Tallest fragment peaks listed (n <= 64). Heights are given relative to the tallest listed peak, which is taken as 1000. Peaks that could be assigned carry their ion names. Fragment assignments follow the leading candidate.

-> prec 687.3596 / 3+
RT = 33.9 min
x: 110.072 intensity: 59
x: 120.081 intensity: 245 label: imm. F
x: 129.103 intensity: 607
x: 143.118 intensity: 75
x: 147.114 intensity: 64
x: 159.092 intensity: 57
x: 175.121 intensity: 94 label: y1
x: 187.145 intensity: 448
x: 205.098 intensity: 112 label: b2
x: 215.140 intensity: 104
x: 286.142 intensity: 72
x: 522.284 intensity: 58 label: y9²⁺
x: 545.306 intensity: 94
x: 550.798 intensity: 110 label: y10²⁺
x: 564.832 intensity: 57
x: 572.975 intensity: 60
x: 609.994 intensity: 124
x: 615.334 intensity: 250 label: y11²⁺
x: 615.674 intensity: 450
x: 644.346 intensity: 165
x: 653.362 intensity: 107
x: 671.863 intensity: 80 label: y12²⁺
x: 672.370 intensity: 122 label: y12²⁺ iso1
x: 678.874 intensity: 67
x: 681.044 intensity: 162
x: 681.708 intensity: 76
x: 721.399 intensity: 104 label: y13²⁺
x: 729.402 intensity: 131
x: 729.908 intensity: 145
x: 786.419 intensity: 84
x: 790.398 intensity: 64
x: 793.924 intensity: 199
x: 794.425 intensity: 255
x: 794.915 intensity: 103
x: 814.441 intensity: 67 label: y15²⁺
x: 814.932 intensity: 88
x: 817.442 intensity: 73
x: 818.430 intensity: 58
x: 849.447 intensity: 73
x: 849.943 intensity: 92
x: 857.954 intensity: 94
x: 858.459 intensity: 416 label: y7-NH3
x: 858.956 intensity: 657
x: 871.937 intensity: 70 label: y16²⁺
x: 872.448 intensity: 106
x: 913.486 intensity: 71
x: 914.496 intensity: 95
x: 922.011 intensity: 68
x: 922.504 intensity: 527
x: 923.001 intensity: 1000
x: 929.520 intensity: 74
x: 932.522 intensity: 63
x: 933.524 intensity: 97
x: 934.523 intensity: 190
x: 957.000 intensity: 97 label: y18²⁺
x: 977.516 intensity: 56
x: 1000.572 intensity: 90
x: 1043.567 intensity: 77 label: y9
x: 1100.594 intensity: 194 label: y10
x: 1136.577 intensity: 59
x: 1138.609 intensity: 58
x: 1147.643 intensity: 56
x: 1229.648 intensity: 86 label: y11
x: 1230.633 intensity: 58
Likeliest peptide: FGLDGEVLEGPAMQALEKR (0.99)
PTMs: none
Chemical formula: C90H146N24O29S
Precursor mass error: +7.8 ppm
Matched intensity: 22%
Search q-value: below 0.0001
Protein match: FAD dependent oxidoreductase (DEACI_2803, A0A8S0W4I1)
Neutral mass: 2059.057 Da
Stretches of unproven order: G5-E6, P11-K18

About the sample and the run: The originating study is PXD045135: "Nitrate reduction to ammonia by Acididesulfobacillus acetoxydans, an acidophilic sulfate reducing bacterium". The sample material stems from Acididesulfobacillus acetoxydans. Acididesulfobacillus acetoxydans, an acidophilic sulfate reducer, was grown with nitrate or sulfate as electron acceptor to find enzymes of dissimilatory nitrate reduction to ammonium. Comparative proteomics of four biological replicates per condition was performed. Sample conditions: strain: DSM 29876; material: cells; medium: anoxic basal medium with glycerol and yeast extract; time: mid-exponential phase; treatment: nitrate as electron acceptor (20 mM nitrate). Enzyme used for proteolysis: trypsin. For these measurements the instrument was Orbitrap Exploris 480 and fragmentation was done by HCD.